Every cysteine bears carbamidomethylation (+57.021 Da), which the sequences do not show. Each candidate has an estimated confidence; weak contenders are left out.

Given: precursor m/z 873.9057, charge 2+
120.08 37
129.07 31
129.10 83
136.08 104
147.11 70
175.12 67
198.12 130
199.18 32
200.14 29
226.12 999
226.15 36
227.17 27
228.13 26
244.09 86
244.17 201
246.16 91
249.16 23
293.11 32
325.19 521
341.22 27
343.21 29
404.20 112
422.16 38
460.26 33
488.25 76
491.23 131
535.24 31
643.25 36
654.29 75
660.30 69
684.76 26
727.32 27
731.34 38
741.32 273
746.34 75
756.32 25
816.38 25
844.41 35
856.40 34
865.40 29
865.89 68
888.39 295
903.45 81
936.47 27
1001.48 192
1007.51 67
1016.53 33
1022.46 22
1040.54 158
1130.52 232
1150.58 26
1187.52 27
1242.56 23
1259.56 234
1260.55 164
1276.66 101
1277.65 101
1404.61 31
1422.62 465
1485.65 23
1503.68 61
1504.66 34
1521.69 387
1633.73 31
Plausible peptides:
  PQVYEELFSYSCPK: 0.99
Mods: only the fixed ones; Chemical formula: C80H115N17O25S; Calculated mass: 1745.7971 Da; Mass error: -0.1 ppm; Intensity explained: 75%; Cleavages seen: 12 of 13; Protein match: Eukaryotic translation initiation factor 3 subunit L (EIF3L, Q9Y262); Position in protein: 406-419; Precursor neutral mass: 1745.797 Da
Annotation: 120.08 -> imm. F, 129.10 -> y1-H2O, 136.08 -> imm. Y, 147.11 -> y1, 198.12 -> a2, 200.14 -> int QV-CO, 226.12 -> b2, 226.15 -> y2-H2O, 228.13 -> int QV, 244.17 -> y2, 293.11 -> int YE, 325.19 -> b3, 404.20 -> y3, 422.16 -> int YEE, 460.26 -> a4, 488.25 -> b4, 491.23 -> y4, 535.24 -> int YEEL, 654.29 -> y5, 741.32 -> y6, 746.34 -> b6, 816.38 -> y13-H2O(2+), 888.39 -> y7, 1001.48 -> y8, 1130.52 -> y9, 1259.56 -> y10, 1404.61 -> y11-H2O, 1422.62 -> y11, 1503.68 -> y12-H2O, 1504.66 -> y12-NH3, 1521.69 -> y12

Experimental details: Organism: Homo sapiens. Fragmentation = HCD.